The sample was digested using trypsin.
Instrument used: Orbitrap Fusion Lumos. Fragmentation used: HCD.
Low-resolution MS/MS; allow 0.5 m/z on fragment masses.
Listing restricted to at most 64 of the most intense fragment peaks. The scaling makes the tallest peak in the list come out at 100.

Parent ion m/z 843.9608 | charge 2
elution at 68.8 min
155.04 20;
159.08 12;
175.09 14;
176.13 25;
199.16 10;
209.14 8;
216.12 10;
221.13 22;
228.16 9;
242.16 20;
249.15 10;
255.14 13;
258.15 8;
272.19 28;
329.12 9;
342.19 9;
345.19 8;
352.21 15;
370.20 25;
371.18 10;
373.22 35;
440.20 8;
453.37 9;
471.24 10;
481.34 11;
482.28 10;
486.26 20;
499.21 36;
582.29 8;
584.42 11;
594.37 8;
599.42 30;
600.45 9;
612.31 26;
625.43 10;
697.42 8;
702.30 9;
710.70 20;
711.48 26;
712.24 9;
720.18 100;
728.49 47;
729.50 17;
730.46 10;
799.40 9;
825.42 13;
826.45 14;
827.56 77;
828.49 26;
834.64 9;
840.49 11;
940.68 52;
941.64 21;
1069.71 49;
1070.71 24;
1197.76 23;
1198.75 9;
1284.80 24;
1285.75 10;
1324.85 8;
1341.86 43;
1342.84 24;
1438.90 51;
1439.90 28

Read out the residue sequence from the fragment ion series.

In neutral form, the 2+ precursor at m/z 843.9608 has a mass of 1685.907 Da.

y fragments, read from the C-terminus, starting with one water and one proton (19.018):
y1 175.09: +156.07 = R
y2 272.19: +97.10 = P
y3 373.22: +101.03 = T
y4 486.26: +113.04 = L/I
y5 599.42: +113.16 = L/I
y6 728.49: +129.07 = E
y7 827.56: +99.07 = V
y8 940.68: +113.12 = L/I
y9 1069.71: +129.03 = E
y10 1197.76: +128.05 = K/Q
y11 1284.80: +87.04 = S
y12 1341.86: +57.06 = G
y13 1438.90: +97.04 = P
From the last y ion up to MH+: 248.01 = a gap that fits F + T, or M(+15.99) + T (order open)

The steps fix <gap 248.01>PGS(K/Q)ELVELLTPR, where a mass stands for residues that they leave open. Leu and Ile weigh the same, so both are written L.

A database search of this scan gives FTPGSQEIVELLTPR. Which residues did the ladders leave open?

Gap 248.01 -> FT (248.116)
The whole peptide comes to 1685.899 Da, against 1685.907 measured.

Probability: 0.99
Peak identities: y13^2 at 720.18 | y7 at 827.56 | y8 at 940.68 | y13 at 1438.90 | y9 at 1069.71 | y6 at 728.49 | y12 at 1341.86 | y3 at 373.22 | y5 at 599.42 | y13 13C at 1439.90 | y2 at 272.19 | y6-17 at 711.48 | y7 13C at 828.49 | y9 13C at 1070.71 | y11 at 1284.80 | y12 13C at 1342.84 | y10 at 1197.76 | a2 at 221.13 | y8 13C at 941.64 | y4 at 486.26 | y6 13C at 729.50 | y1 at 175.09 | y2-17 at 255.14 | y11 13C at 1285.75 | b2 at 249.15 | y5 13C at 600.45 | y10 13C at 1198.75